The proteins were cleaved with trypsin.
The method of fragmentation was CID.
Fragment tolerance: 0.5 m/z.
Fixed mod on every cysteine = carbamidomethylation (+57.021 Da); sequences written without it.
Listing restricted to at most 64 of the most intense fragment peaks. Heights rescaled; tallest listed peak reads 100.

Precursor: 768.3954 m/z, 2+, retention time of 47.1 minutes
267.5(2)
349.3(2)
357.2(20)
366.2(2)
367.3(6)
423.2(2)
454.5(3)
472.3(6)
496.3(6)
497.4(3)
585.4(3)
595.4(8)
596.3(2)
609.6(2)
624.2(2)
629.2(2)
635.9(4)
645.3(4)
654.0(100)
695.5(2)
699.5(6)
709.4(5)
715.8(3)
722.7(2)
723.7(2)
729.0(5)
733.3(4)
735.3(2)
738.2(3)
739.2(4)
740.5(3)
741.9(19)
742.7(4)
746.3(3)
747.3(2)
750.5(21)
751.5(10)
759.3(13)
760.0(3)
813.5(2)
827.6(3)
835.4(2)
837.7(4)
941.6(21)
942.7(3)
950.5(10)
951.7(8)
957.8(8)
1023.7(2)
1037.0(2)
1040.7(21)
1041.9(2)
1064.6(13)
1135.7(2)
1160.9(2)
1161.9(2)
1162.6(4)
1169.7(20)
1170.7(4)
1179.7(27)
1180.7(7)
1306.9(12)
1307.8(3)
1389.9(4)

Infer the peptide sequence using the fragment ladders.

Precursor (2+) at m/z 768.3954: neutral mass 1534.776 Da.

y-ion ladder, read starting at the C-terminus, from H2O plus a proton (19.018):
y? 357.2: +338.2 = residues not identified by this step
y? 472.3: +115.1 = D
y? 585.4: +113.1 = L/I
y? 699.5: +114.1 = N
y? 827.6: +128.1 = K/Q
y? 941.6: +114.0 = N
y? 1040.7: +99.1 = V
y? 1169.7: +129.0 = E
y? 1306.9: +137.2 = H
Delta (MH+ - last y): 228.9 = possibly D + N, or K/Q + T (order not shown)

Take a proton (1.007) as the start and read the b series from the N-terminus:
b? 367.3: +366.3 = residues not identified by this step
b? 496.3: +129.0 = E
b? 595.4: +99.1 = V
b? 709.4: +114.0 = N
b? 1064.6: +355.2 = residues not identified by this step
b? 1179.7: +115.1 = D
b? 1389.9: +210.2 = possibly L/I + P (order not shown)
Delta mass, final b ion to full peptide (MH+ minus water): 127.9 = K/Q

Result: [228.9 Da]HEVN(K/Q)NLD[210.2 Da](K/Q), incomplete where a mass is shown. Mass does not tell L from I, so L stands for either.

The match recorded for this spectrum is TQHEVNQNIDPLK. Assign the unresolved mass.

228.9 = TQ (calculated 229.106)
210.2 = PL (calculated 210.137)
Calculated mass 1534.774 Da; observed 1534.776 Da.

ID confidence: 99%
Labelled peaks: {"b3-H2O": 349.3, "y3": 357.2, "b3": 367.3, "y4-H2O": 454.5, "y4": 472.3, "b4": 496.3, "y5": 585.4, "b5": 595.4, "b5 13C": 596.3, "y11++": 654.0, "y6": 699.5, "b6": 709.4, "precursor-H2O++": 759.3, "y7": 827.6, "y8": 941.6, "y8 13C": 942.7, "y9": 1040.7, "b9": 1064.6, "b10-NH3": 1162.6, "y10": 1169.7, "y10 13C": 1170.7, "b10": 1179.7, "b10 13C": 1180.7, "y11": 1306.9, "y11 13C": 1307.8, "b12": 1389.9}